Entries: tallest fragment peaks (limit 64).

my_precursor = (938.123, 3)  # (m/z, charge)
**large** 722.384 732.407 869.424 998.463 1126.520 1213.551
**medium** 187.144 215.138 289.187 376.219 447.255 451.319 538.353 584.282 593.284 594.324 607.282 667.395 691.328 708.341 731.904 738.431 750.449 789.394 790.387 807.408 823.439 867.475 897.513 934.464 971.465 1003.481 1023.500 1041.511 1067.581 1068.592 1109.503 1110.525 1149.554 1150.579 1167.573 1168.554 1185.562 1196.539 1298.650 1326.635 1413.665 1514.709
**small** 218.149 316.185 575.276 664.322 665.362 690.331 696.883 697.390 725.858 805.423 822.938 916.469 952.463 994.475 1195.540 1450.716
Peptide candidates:
* TLTFNMVYASGLTSLSQEM[Oxidation]GAFASAAK [very high]
Mods: oxidation on M19; Monoisotopic mass: 2811.3459 Da; Backbone bonds with an ion: 20 of 26; Protein: Bacterial extracellular solute-binding protein (FEAC_09250, A0A0D8FVB3); Measured neutral mass: 2811.347 Da; Residues the ladder does not order: T1-L2, F4-M6, Y8-A9, S10-G11, A26-K27
Explained peaks: 187.144 [a2+], 215.138 [b2+], 218.149 [y2+], 289.187 [y3+], 316.185 [b3+], 376.219 [y4+], 447.255 [y5+], 575.276 [y12-CH4SO++], 594.324 [y6+], 607.282 [y12++], 665.362 [y7+], 690.331 [b6-H2O+], 708.341 [b6+], 722.384 [y8+], 789.394 [b7-H2O+], 790.387 [b7-NH3+], 805.423 [y9-CH4SO+], 807.408 [b7+], 869.424 [y9+], 934.464 [y10-CH4SO+], 952.463 [b8-H2O+], 994.475 [y20-H2O++], 998.463 [y10+], 1003.481 [y20++], 1023.500 [b9-H2O+], 1041.511 [b9+], 1109.503 [y11-NH3+], 1110.525 [b10-H2O+], 1126.520 [y11+], 1149.554 [y12-CH4SO+], 1185.562 [b11+], 1195.540 [y12-H2O+], 1196.539 [y12-H2O+ M+1], 1213.551 [y12+], 1298.650 [b12+], 1326.635 [y13+], 1413.665 [y14+], 1450.716 [y15-CH4SO+], 1514.709 [y15+]

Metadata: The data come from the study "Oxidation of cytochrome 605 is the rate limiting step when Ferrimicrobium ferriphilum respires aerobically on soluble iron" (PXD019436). Organism: Ferrimicrobium acidiphilum DSM 19497. Cleavage enzyme: trypsin. How were the spectra acquired? On Orbitrap Fusion, using HCD.